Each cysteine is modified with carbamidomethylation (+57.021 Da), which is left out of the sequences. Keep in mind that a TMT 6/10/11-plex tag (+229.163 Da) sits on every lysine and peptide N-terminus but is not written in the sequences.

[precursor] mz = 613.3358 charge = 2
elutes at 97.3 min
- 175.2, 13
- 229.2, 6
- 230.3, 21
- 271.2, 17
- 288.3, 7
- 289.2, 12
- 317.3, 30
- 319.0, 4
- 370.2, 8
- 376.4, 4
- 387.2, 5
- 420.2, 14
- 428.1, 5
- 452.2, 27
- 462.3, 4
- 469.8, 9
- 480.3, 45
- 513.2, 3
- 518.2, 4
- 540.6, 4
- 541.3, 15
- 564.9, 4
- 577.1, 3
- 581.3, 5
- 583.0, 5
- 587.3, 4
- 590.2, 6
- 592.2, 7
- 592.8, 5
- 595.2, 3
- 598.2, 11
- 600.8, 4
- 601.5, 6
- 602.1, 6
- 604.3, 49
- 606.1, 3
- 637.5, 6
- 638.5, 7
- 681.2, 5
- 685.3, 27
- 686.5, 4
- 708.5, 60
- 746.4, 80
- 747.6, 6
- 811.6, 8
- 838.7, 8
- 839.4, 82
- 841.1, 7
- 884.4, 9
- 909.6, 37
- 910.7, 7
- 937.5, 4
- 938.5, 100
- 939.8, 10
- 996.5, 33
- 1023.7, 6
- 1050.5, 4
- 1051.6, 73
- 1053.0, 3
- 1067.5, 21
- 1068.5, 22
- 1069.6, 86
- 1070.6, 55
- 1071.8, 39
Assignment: SYPMMVLR
How sure: 0.99
PTMs: only the fixed ones
Molecular formula: C52[13C]4H93N12[15N]O13S2
Calculated mass: 1224.6562 Da
Mass error: +0.7 ppm
Explained intensity: 56%
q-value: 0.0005
Species: Paratrimastix pyriformis
Order not shown by the fragments: P3-M4
Fragment ions:
y1	175.2
y2	288.3
y3	387.2
y6	746.4
y7	909.6
b1	317.3
b2	480.3
b4	708.5
b5	839.4
b6	938.5
b7	1051.6
y2-NH3	271.2
b2-H2O	462.3
a1	289.2
a2	452.2
a7	1023.7
precursor-H2O^2+	604.3
y6 13C	747.6
y7 13C	910.7

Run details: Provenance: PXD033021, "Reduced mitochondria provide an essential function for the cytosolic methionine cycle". This sample is of Paratrimastix pyriformis origin. The sample: material: cells; tmt channels: differential centrifugation subcellular fractions (LOPIT). Proteins were cut into peptides with trypsin. Setup: Orbitrap Fusion, CID. Fragment m/z values are accurate only to about 0.5.